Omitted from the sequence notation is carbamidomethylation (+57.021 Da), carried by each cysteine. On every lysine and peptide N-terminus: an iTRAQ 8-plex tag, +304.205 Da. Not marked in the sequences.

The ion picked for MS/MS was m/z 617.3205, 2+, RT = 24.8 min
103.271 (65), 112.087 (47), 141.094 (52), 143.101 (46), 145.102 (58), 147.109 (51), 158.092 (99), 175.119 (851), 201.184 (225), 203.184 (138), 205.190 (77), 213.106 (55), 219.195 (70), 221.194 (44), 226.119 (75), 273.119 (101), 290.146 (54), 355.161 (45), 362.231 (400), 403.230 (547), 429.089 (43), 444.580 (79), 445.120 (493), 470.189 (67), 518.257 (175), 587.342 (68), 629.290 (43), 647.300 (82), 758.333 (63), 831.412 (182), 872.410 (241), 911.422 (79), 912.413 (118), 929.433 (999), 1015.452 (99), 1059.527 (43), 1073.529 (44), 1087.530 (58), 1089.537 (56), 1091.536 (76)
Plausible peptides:
1. GPQEDLDR, probability 0.99
Elemental formula: C44[13C]7H84N15[15N]O19
Intensity explained: 51%
Bonds covered: 6 of 7
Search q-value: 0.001
Source protein: Malonyl-CoA-acyl carrier protein transacylase (Mcat, D3ZPF2)
Observed mass: 1232.626 Da
Marked peaks:
imm(R-NH3) 112.087
y(1)-NH3 158.092
y(1) 175.119
int PQ 226.119
y(2)-NH3 273.119
y(2) 290.146
int PQE 355.161
b(1) 362.231
y(3) 403.230
int PQED 470.189
y(4) 518.257
b(3) 587.342
y(5)-H2O 629.290
y(5) 647.300
y(6)-NH3 758.333
b(5) 831.412
y(7) 872.410
b(7) 1059.527

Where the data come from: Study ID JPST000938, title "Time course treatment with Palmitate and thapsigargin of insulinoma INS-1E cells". The sample originates from Rattus rattus. Sample conditions: material: INS-1E insulinoma cells; strain: INS-1E. Digest: trypsin. MS/MS on LTQ Orbitrap Velos, fragmentation by HCD.